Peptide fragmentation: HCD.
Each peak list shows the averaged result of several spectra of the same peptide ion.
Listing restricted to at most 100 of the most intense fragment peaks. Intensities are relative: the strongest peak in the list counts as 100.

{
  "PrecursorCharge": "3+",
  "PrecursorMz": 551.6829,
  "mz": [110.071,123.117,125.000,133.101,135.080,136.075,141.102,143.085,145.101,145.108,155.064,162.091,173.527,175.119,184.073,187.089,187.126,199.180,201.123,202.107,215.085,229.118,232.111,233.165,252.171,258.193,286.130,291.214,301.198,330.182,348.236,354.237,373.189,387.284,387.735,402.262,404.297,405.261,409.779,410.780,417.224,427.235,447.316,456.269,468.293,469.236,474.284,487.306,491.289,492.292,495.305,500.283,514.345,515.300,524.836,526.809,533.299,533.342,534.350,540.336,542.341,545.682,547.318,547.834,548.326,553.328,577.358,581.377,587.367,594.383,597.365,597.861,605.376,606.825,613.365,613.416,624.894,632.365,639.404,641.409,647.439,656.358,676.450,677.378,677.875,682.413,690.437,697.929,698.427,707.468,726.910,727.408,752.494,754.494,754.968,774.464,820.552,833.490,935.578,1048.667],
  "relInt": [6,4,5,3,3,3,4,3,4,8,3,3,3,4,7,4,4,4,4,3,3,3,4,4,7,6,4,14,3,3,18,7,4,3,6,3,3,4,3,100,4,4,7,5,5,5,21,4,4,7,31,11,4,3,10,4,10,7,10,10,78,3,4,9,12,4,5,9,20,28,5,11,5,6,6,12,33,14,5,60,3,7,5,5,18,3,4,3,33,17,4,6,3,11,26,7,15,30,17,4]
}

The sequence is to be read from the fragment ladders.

The precursor appears at m/z 551.6829 with charge 3+; its neutral mass is 1652.027 Da.

y ladder from the C-terminus, baseline water + proton = 19.018:
y1 175.119: +156.101 = R
y2 447.316: +272.197 = K(+144.10)
y3 594.383: +147.067 = F
y4 707.468: +113.085 = L/I
y5 820.552: +113.084 = L/I
y6 935.578: +115.026 = D
y7 1048.667: +113.089 = L/I
Intact peptide (MH+) less the final y ion: 604.37 = an unread stretch

Take a proton (1.007) as the start and read the b series from the N-terminus:
b1 258.193: +257.186 = L/I with the terminal +144.10
b2 405.261: +147.068 = F
b3 492.292: +87.031 = S
b4 605.376: +113.084 = L/I
b6 833.490: +228.114 = a mass that would fit D + L/I, or E + V

Result: [iTRAQ4plex]-LFSLIDLLFK[iTRAQ4plex]R, 1652.027 Da (calculated). The ladders do not distinguish L from I.

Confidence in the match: firm
Labelled peaks: 175.119 y1 | 447.316 y2 | 594.383 y3 | 707.468 y4 | 354.237 y4^2 | 820.552 y5 | 410.780 y5^2 | 935.578 y6 | 468.293 y6^2 | 1048.667 y7 | 524.836 y7^2 | 581.377 y8^2 | 624.894 y9^2 | 698.427 y10^2 | 258.193 b1 | 405.261 b2 | 492.292 b3 | 605.376 b4 | 833.490 b6 | 577.358 y3-NH3 | 690.437 y4-NH3 | 402.262 y5-NH3^2 | 474.284 b3-H2O | 587.367 b4-H2O | 545.682 precursor-H2O^3 | 145.108 whole tag